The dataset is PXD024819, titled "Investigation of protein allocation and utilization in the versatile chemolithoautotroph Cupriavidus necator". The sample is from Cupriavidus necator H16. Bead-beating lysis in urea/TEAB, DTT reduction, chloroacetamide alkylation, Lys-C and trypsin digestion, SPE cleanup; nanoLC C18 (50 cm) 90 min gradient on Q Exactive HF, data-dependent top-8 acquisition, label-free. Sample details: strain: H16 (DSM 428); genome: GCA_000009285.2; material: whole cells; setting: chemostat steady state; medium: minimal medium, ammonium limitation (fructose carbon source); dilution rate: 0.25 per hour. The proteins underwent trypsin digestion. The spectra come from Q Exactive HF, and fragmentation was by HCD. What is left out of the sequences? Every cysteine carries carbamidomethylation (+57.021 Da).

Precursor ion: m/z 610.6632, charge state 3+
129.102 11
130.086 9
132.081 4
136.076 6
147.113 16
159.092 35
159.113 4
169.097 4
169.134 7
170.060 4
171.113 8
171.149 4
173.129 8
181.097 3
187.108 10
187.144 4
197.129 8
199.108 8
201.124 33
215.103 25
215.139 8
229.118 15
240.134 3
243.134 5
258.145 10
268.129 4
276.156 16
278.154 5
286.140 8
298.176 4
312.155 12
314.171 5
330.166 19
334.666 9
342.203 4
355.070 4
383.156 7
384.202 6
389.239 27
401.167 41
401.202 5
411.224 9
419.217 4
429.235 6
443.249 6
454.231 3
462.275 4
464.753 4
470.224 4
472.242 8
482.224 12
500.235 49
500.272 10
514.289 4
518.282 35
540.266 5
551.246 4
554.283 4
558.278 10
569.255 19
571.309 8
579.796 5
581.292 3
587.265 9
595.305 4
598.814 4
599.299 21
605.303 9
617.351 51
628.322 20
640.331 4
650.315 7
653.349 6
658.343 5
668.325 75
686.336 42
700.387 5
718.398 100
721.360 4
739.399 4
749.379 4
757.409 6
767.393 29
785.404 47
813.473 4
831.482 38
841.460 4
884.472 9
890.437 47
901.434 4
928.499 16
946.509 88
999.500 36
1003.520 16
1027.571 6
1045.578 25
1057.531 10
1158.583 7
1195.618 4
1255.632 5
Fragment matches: y1 = 147.113; y2 = 276.156; y3 = 389.239; y4 = 518.282; y5 = 617.351; y6 = 718.398; y7 = 831.482; y8 = 946.509; y9 = 1045.578; b2 = 197.129; b3 = 298.176; b5 = 500.235; b6 = 599.299; b7 = 686.336; b8 = 785.404; b9 = 884.472; b10 = 999.500; y1-H2O = 129.102; y1-NH3 = 130.086; y2-H2O = 258.145; y4-H2O = 500.272; y6-H2O = 700.387; y7-H2O = 813.473; y8-H2O = 928.499; y8-H2O 2+ = 464.753; y9-H2O = 1027.571; y9-H2O 2+ = 514.289; b5-H2O = 482.224; b6-H2O = 581.292; b7-H2O = 668.325; b8-H2O = 767.393; b12-H2O = 1195.618; a2 = 169.134; a5 = 472.242; a6 = 571.309; a7 = 658.343; a8 = 757.409; internal VS-CO = 159.113; internal VS-H2O = 169.097; internal PT-CO = 171.113; internal TV-CO = 173.129; internal PT-H2O = 181.097; internal VS = 187.108; internal LT-CO = 187.144; internal PT = 199.108; internal TV = 201.124; internal DV = 215.103; internal LT = 215.139; internal DL = 229.118; internal EL = 243.134; internal PTS-H2O = 268.129; internal PTS = 286.140; internal DLT-H2O = 312.155; internal VVD = 314.171; internal DLT = 330.166; internal VEL = 342.203; internal PTSD = 401.167; internal DVSV = 401.202; internal VDLT = 429.235; internal LTVE = 443.249; internal PTSDVS = 587.265
Interpretation: VPTSDVSVVDLTVELEK
Posterior probability: 0.98
Could also be: none close
Theoretical neutral mass: 1828.9670 Da
Error: +0.4 ppm
Intensity explained: 78%
Bonds covered: 14 of 16
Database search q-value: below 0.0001
From protein: Glyceraldehyde-3-phosphate dehydrogenase (gapA, Q0K700)
Position in protein: 234-250
Measured neutral mass: 1828.968 Da